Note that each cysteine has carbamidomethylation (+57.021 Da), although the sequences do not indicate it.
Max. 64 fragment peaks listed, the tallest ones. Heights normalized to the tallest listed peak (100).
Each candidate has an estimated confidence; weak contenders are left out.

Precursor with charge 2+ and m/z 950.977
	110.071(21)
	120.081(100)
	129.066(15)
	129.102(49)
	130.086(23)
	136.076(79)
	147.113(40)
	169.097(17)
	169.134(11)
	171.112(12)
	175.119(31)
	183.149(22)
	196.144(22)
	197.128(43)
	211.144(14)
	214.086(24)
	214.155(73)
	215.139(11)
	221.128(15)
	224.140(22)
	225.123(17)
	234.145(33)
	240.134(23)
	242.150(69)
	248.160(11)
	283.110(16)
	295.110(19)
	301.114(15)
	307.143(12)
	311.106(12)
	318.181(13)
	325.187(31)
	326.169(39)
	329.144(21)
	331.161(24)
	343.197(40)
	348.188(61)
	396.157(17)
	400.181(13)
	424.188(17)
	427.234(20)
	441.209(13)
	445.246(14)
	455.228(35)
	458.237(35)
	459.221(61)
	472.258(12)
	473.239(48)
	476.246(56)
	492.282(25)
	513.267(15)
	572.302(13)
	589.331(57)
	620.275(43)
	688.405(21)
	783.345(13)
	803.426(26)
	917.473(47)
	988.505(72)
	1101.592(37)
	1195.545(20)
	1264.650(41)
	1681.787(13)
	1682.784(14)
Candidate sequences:
- QLTFM[Oxidation]YLANDVIQNSK: 0.99
Chemical formula: C84H133N21O27S | Calculated mass: 1899.9400 Da | Bond coverage: 13 of 15 | Observed mass: 1899.939 Da | Order not fixed by the main ion series: Q1-L2, F4-M5
Explained peaks: 120.08 is F immonium, 129.10 is y1-H2O+, 130.09 is y1-NH3+, 136.08 is Y immonium, 147.11 is y1+, 197.13 is internal LT-H2O, 214.16 is a2+, 215.14 is internal LT, 224.14 is b2-H2O+, 225.12 is b2-NH3+, 234.15 is y2+, 242.15 is b2+, 283.11 is internal M[Oxidation]Y-CO, 295.11 is internal FM[Oxidation], 301.11 is internal AND, 311.11 is internal M[Oxidation]Y, 325.19 is b3-H2O+, 326.17 is b3-NH3+, 329.14 is internal NDV, 331.16 is y3-NH3+, 343.20 is b3+, 348.19 is y3+, 396.16 is internal TFM[Oxidation], 400.18 is internal ANDV, 424.19 is internal M[Oxidation]YL, 458.24 is y4-H2O+, 459.22 is y4-NH3+, 472.26 is b4-H2O+, 473.24 is b4-NH3+, 476.25 is y4+, 572.30 is y5-NH3+, 589.33 is y5+, 620.28 is b5-NH3+, 688.41 is y6+, 783.35 is b6-NH3+, 803.43 is y7+, 917.47 is y8+, 988.51 is y9+, 1101.59 is y10+, 1195.55 is b10-H2O+, 1264.65 is y11+

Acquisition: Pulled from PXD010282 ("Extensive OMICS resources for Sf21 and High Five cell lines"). Species in the dataset: Spodoptera frugiperda and Trichoplusia ni. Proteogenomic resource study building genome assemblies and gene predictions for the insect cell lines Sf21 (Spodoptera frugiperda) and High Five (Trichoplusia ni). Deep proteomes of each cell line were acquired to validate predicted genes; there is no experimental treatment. Conditions of this sample: strain: Sf21; material: cells; extract: tryptic peptides, high pH reversed-phase prefractionated; method: MaxQuant Andromeda peak list, HCD FTMS. Enzyme used for proteolysis: trypsin. Fragments with a clear isotope pattern were recalculated as singly charged ions.